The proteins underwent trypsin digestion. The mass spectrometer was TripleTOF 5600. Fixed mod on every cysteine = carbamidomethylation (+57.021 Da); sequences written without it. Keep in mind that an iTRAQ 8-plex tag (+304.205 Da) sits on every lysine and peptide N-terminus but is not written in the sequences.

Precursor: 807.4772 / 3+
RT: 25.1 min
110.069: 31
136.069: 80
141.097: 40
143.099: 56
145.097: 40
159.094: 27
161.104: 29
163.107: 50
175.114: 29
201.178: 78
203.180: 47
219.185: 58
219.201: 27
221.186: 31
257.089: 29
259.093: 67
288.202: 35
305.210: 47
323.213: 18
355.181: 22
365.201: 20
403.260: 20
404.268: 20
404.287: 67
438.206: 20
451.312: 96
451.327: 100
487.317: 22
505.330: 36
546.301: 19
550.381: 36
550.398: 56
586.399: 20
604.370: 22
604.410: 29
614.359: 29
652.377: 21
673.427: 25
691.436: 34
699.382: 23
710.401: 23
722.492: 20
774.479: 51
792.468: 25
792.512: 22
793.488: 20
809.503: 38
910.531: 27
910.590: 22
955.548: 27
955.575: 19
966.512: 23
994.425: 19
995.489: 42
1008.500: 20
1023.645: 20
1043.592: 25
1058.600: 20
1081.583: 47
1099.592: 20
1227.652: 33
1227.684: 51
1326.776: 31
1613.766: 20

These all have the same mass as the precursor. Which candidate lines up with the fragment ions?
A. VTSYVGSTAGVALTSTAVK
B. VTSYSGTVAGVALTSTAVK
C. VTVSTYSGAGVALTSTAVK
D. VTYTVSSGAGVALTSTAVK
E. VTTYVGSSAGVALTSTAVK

Option C, VTVSTYSGAGVALTSTAVK.

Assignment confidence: almost certain
Identified fragments:
m/z 305.210: tag ion
m/z 404.287: b1
m/z 451.312: y1
m/z 487.317: b2-H2O
m/z 505.330: b2
m/z 550.381: y2
m/z 673.427: b4-H2O
m/z 691.436: b4
m/z 774.479: b5-H2O
m/z 792.468: b5
m/z 809.503: y5
m/z 955.548: b6
m/z 1023.645: y7
m/z 1081.583: b8-H2O
m/z 1099.592: b8
m/z 1227.652: b10